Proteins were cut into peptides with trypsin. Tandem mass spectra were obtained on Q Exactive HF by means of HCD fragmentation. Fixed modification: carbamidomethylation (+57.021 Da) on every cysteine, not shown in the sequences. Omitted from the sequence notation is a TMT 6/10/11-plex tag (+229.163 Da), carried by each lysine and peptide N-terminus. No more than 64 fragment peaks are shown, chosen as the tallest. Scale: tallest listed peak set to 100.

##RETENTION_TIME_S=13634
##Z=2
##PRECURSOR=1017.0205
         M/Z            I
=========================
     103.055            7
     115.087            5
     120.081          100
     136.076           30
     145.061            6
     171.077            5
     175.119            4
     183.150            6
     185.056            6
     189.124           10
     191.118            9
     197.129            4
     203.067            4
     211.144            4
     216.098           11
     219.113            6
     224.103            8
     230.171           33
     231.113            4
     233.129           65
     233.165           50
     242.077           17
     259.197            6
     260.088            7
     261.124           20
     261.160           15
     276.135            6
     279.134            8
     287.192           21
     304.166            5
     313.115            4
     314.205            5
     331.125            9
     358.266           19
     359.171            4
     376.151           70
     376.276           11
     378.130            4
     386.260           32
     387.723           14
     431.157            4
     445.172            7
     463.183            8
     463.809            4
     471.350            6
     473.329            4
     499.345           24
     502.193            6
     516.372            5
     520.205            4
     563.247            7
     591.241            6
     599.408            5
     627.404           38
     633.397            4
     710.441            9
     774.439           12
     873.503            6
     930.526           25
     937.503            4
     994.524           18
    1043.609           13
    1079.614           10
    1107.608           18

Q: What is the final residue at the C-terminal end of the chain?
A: G, glycine.

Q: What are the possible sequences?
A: GVLQM[Oxidation]YGLPYDSGAFLG, 0.99

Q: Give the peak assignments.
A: imm F = 120.081; int PYD = 376.151; b4 = 627.404; intact tag = 230.171; b2 = 386.260; imm Y = 136.076; b7-CH4SO = 930.526; b3 = 499.345; b1 = 287.192; a2 = 358.266; b8 = 1107.608; b7 = 994.524; int DSG-H2O = 242.077; b8-CH4SO = 1043.609; b5 = 774.439; int SGA = 216.098; y2 = 189.124; a8 = 1079.614; b5-CH4SO = 710.441; int DSGA = 331.125; int PYDS = 463.183; int DSG = 260.088; int GAF = 276.135; int PYDSGA = 591.241; b6-CH4SO = 873.503; a3 = 471.350; a1 = 259.197; a4 = 599.408; int PYDSG = 520.205; b6 = 937.503

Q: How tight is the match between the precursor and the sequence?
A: Theory gives m/z 1017.0162; the error is then +4.2 ppm.

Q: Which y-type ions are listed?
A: y2.

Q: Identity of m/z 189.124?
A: That's y2 at m/z 189.124, in other words the last 2 residues (LG), charge 1+.

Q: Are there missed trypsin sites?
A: None were missed.